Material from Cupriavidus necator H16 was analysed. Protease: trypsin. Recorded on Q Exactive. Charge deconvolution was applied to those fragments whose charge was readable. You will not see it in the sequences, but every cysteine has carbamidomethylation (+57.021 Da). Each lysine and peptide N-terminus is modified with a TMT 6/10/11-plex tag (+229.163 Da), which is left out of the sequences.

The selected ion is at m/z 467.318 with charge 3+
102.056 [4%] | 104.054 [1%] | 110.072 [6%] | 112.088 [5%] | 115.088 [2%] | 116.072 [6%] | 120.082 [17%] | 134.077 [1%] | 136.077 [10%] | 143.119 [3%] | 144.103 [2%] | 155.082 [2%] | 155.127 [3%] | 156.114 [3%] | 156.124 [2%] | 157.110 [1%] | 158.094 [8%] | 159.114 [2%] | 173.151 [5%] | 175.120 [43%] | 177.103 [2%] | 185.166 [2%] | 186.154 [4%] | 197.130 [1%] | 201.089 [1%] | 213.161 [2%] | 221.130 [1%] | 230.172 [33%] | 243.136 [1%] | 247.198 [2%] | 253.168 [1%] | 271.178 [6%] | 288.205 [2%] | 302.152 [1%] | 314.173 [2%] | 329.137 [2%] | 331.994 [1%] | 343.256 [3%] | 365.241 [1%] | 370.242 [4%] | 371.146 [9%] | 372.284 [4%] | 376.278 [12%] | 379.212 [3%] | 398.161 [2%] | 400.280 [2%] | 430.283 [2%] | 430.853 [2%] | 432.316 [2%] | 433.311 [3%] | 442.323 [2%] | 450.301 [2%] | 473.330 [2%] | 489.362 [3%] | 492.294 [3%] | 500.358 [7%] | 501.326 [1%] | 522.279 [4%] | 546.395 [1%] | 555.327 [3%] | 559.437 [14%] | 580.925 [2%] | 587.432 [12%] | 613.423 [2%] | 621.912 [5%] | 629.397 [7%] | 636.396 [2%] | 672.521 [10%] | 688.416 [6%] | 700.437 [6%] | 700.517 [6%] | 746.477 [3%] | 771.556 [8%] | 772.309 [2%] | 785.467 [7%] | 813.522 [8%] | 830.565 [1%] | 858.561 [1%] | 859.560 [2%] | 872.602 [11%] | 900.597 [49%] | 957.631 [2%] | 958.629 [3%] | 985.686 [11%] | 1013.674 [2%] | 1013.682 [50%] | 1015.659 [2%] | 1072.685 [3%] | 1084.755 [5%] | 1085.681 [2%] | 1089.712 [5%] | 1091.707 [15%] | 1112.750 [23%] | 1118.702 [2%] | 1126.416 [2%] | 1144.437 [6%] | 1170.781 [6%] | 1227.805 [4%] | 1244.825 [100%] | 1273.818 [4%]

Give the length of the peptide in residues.
Peptide length = 8 residues.

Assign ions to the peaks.
mz,ion
175.120,y_1
288.205,y_2
500.358,y_4
629.397,y_5
700.437,y_6
813.522,y_7
587.432,b_1
700.517,b_2
771.556,b_3
900.597,b_4
1013.674,b_5
1112.750,b_6
613.423,b_7^2
157.110,y_1-H2O
158.094,y_1-NH3
271.178,y_2-NH3
559.437,a_1
672.521,a_2
872.602,a_4
985.686,a_5
1084.755,a_6
314.173,internal LAE
102.056,E immonium
112.088,R-NH3 immonium
230.172,intact tag

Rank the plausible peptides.
KLAELVIR
Match confidence: 99%

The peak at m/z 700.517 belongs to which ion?
The m/z 700.517 peak is b_2, meaning the first 2 residues (KL), charge 1+.

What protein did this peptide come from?
DNA topoisomerase 4 subunit B (parE, Q0K8C2), residues 387 to 394.

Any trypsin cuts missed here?
The peptide has 1, after K1.

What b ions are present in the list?
b1, b2, b3, b4, b5, b6 and b7.